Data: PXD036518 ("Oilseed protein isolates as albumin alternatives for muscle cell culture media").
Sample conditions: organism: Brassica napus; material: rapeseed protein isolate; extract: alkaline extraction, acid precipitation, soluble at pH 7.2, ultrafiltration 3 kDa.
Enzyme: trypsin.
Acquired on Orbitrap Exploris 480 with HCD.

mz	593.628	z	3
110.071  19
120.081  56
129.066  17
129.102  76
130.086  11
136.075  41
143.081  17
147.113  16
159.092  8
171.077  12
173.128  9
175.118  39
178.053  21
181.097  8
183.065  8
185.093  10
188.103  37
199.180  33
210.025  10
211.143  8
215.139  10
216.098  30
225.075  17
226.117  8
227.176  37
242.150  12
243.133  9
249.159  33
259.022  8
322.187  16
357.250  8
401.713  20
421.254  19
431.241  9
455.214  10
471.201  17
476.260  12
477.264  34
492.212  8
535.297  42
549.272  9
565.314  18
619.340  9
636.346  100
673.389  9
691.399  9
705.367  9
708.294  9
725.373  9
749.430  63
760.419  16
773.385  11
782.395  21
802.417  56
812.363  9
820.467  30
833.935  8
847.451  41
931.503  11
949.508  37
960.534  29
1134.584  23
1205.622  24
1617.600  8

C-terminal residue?
Arginine, written R.

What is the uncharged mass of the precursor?
1777.862 Da [(m/z − 1.00728) × 3].

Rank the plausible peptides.
1. NTDDKAGQEALTNVFR	almost certain

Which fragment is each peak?
636.346 (y(5)+), 749.430 (y(6)+), 120.081 (imm(F)), 535.297 (y(4)+), 175.118 (y(1)+), 188.103 (a(2)+), 949.508 (y(8)+), 216.098 (b(2)+), 820.467 (y(7)+), 1205.622 (y(11)+), 1134.584 (y(10)+), 782.395 (y(14)++), 421.254 (y(3)+), 129.066 (int. AG), 471.201 (b(9)-H2O++), 322.187 (y(2)+), 931.503 (y(8)-H2O+), 773.385 (y(14)-H2O++), 215.139 (int. LT), 812.363 (b(8)-H2O+)